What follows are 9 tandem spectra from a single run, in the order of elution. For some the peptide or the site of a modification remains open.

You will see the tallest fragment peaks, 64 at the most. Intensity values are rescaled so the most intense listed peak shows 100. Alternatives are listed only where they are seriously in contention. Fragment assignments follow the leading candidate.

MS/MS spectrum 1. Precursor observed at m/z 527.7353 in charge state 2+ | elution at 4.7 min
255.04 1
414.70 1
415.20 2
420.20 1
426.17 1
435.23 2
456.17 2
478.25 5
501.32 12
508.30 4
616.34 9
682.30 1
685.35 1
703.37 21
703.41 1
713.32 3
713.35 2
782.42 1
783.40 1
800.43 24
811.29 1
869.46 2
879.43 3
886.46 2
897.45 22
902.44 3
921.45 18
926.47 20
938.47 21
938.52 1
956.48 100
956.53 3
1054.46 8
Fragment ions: 501.32 [y4], 616.34 [y5], 703.37 [y6], 800.43 [y7], 255.04 [b2], 811.29 [b7], 782.42 [y7-H2O], 783.40 [y7-NH3], 435.23 [y8-H3PO4++], 456.17 [b5-H3PO4], 713.32 [b7-H3PO4], 1054.46 [parent]
Peptide: SS[+79.9663]PSDTRPK
Match probability: 0.95
Lower-ranked matches: none

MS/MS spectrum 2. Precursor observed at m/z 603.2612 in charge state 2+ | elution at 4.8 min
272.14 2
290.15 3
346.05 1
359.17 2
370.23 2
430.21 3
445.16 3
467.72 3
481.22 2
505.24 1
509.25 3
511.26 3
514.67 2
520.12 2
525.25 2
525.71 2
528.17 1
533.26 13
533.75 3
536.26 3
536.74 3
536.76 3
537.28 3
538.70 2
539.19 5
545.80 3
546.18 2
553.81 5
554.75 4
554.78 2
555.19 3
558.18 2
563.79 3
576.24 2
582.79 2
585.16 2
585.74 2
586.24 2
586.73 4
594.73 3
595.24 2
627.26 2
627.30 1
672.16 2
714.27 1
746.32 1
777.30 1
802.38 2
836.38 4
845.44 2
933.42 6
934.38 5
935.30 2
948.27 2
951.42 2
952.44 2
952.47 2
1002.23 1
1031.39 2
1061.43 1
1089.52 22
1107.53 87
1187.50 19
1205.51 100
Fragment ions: 290.15 [y2], 934.38 [y7], 359.17 [b3], 430.21 [b4], 1031.39 [b8], 951.42 [y8-H3PO4], 933.42 [b8-H3PO4], 594.73 [parent-NH3++], 1205.51 [parent]
Peptide: RDSAS[+79.9663]YRDR
Match probability: 0.85
Lower-ranked matches: RDSASY[+79.9663]RDR (0.05)
Same sequence; the site is what is uncertain.

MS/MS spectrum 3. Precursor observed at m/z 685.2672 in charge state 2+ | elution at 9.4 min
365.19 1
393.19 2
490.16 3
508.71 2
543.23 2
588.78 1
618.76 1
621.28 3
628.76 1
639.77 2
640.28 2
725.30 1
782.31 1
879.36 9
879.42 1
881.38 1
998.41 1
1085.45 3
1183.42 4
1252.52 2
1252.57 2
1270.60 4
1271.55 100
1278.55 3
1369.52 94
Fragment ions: 725.30 [y6], 782.31 [y7], 879.36 [y8], 508.71 [y9++], 1183.42 [y10], 490.16 [b9++], 998.41 [y9-H2O], 1085.45 [y10-H3PO4], 543.23 [y10-H3PO4++], 393.19 [b4-H3PO4], 1369.52 [parent]
Peptide: SVS[+79.9663]HPGSC[+57.0215]SSER
Match probability: 0.90
Lower-ranked matches: none

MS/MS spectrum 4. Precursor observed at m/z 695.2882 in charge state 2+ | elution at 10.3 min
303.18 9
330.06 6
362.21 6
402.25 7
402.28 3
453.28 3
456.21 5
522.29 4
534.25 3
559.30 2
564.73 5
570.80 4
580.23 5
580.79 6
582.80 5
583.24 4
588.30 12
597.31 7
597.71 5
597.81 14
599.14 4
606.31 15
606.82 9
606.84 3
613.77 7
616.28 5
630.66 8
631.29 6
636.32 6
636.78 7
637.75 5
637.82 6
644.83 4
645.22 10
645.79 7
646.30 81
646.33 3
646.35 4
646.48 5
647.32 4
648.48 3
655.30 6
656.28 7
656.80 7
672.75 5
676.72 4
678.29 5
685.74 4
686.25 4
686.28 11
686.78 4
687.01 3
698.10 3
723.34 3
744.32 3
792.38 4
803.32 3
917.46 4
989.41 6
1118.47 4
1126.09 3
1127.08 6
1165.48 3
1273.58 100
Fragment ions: 303.18 [y3], 402.25 [y4], 656.28 [y6], 1165.48 [y10], 534.25 [y10-H3PO4++], 636.32 [b6-H3PO4], 803.32 [b7-H3PO4], 646.30 [parent-H3PO4++], 686.28 [parent-H2O++], 686.78 [parent-NH3++]
Peptide: SHRS[+79.9663]SVS[+79.9663]SVGAR
Match probability: 0.30
Lower-ranked matches: SHRSS[+79.9663]VS[+79.9663]SVGAR (0.20); SHRS[+79.9663]SVSS[+79.9663]VGAR (0.15); SHRSS[+79.9663]VSS[+79.9663]VGAR (0.15)
Same sequence; the site is what is uncertain.

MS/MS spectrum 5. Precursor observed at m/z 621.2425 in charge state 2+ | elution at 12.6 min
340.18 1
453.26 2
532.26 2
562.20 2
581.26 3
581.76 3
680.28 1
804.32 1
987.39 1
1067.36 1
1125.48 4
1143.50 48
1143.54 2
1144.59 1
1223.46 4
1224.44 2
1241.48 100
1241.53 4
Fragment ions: 562.20 [y4], 804.32 [y6], 680.28 [b5], 1067.36 [b8], 987.39 [y8-H3PO4], 340.18 [b3-H3PO4], 453.26 [b4-H3PO4], 1241.48 [parent]
Peptide: RNS[+79.9663]LEGY[+79.9663]SR
Match probability: 0.80
Lower-ranked matches: RNS[+79.9663]LEGYS[+79.9663]R (0.10)
Same sequence; the site is what is uncertain.

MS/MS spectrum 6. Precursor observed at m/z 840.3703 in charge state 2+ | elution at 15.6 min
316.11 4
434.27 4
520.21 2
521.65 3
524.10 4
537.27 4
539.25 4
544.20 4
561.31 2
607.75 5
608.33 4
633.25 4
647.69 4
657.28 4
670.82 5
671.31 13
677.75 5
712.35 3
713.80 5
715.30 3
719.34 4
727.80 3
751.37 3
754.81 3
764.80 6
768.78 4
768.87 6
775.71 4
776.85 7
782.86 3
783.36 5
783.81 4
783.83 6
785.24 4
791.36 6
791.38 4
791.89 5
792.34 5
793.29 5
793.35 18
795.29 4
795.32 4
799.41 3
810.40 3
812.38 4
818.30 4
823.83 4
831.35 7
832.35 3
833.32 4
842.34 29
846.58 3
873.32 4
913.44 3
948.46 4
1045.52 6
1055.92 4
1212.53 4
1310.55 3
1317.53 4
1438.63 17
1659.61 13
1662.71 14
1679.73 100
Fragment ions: 434.27 [y4], 608.33 [y6], 948.46 [y9], 1045.52 [y10], 1212.53 [y11], 791.38 [parent-H3PO4++], 831.35 [parent-H2O++], 1679.73 [parent], 791.89 [parent-H3PO4++ isotope]
Peptide: QNPQS[+79.9663]PPQDSSVTSK
Match probability: 0.90
Lower-ranked matches: none

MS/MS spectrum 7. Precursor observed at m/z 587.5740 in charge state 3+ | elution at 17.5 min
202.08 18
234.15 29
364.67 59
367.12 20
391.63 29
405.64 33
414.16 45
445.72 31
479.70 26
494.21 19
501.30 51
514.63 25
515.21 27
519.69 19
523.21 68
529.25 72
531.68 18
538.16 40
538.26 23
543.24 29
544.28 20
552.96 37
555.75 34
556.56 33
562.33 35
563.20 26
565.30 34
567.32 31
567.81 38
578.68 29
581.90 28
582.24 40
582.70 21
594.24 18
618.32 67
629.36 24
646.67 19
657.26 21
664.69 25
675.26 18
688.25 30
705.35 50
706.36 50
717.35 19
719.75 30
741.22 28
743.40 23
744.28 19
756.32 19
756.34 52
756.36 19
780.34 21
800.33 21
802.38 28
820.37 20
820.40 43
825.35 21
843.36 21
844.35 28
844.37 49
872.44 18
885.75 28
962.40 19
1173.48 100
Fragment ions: 618.32 [y6], 705.35 [y7], 820.37 [y8], 1173.48 [y11], 675.26 [b7], 544.28 [y5-NH3], 802.38 [y8-H2O], 538.26 [y11-H3PO4++], 657.26 [b7-H2O], 843.36 [b9-H3PO4], 523.21 [b11-H3PO4++], 563.20 [b11-H2O++], 581.90 [parent-NH3+++], 582.24 [parent-NH3+++ isotope]
Peptide: DSGRGDSVS[+79.9663]DSGSDALR
Match probability: 0.50
Lower-ranked matches: DSGRGDS[+79.9663]VSDSGSDALR (0.25); DS[+79.9663]GRGDSVSDSGSDALR (0.15)
Same sequence; the site is what is uncertain.

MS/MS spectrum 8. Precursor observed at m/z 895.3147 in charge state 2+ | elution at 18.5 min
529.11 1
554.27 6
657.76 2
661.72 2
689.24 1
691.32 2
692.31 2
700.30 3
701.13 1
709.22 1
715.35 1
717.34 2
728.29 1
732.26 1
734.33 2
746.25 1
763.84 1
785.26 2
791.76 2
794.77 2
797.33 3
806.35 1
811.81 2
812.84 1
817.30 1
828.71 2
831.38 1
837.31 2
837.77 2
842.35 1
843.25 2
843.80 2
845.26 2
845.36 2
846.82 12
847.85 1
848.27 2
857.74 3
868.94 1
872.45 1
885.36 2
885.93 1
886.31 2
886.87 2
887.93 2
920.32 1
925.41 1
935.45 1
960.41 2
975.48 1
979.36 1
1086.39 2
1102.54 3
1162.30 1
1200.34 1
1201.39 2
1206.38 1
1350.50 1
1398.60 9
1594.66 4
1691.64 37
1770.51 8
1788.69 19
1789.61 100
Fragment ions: 554.27 [y4], 691.32 [y5], 1398.60 [y12], 811.81 [y14++], 709.22 [b8-H3PO4], 886.31 [parent-H2O++], 1789.61 [parent]
Peptide: S[+79.9663]GS[+79.9663]PGSSSYEHYESR
Match probability: 0.80
Lower-ranked matches: none

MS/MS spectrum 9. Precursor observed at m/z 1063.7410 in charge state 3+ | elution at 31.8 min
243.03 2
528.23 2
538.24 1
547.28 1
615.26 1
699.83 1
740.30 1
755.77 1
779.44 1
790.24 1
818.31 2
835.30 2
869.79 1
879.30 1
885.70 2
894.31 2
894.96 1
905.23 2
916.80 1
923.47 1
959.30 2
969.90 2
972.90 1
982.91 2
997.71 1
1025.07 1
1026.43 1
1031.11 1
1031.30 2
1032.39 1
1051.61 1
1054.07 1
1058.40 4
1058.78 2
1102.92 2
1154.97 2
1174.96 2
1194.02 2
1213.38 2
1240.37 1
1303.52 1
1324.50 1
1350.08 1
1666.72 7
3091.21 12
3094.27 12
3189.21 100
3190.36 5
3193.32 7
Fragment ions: 1666.72 [y15], 1174.96 [y21++], 1102.92 [b20++], 528.23 [b5-H3PO4], 615.26 [b6-H3PO4], 3189.21 [parent]
Peptide: S[+79.9663]IDTESQGSSHFS[+79.9663]PPDDIGSAESNC[+57.0215]NYK
Match probability: 0.20
Lower-ranked matches: SIDTES[+79.9663]QGSSHFS[+79.9663]PPDDIGSAESNC[+57.0215]NYK (0.10); SIDT[+79.9663]ESQGSSHFS[+79.9663]PPDDIGSAESNC[+57.0215]NYK (0.10)
Same sequence; the site is what is uncertain.

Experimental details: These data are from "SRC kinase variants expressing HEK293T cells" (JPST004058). The sample was sourced from Homo sapiens. Conditions of this sample: strain: HEK293T; material: cell lysate; extract: TiO2 phosphopeptide enrichment. Protein cleavage by trypsin.